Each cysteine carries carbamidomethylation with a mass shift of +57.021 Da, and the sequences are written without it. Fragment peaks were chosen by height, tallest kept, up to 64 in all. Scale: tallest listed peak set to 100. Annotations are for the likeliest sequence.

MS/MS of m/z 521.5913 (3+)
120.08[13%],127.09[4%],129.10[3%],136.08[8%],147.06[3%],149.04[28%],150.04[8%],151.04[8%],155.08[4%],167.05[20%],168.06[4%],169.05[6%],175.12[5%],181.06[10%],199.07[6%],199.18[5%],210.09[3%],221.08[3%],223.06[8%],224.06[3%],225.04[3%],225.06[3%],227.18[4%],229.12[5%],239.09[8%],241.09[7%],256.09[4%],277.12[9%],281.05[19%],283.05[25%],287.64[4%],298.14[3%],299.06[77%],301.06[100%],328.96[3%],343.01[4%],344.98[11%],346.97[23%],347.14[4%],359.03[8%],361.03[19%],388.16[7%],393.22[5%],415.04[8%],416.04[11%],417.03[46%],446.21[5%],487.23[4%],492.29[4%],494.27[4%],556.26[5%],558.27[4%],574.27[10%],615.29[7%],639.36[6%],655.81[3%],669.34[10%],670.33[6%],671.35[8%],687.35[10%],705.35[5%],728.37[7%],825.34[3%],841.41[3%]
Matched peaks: 120.08: Imm-F | 639.36: y5 | 393.22: y3 | 175.12: y1 | 492.29: y4 | 825.34: b8
Shortlist:
1) SALGHDEDVFVAFR - good, 90%
Mods: none | Chemical formula: C70H103N19O22 | Theoretical neutral mass: 1561.7525 Da | Mass error: -0.3 ppm | Share of listed intensity explained: 5% | Bond coverage: 5 of 13 | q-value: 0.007 | Residues the ladder does not order: S1-D8, A12-F13

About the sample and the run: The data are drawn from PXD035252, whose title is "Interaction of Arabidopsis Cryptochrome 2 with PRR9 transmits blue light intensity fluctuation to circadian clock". The analysed material came from Arabidopsis thaliana. The sample: genotype: PRR9:PRR9-GFP transgenic; material: seedlings; treatment: blue light 40 µmol m-2 s-1; time: 5 h blue light from ZT0 (ZT5); medium: MS medium with 3% sucrose; extract: GFP-Trap immunoprecipitation of PRR9-GFP, on-bead trypsin digest. Proteolysis was carried out with trypsin. Fragment spectra were generated by HCD and measured on Orbitrap Fusion Lumos.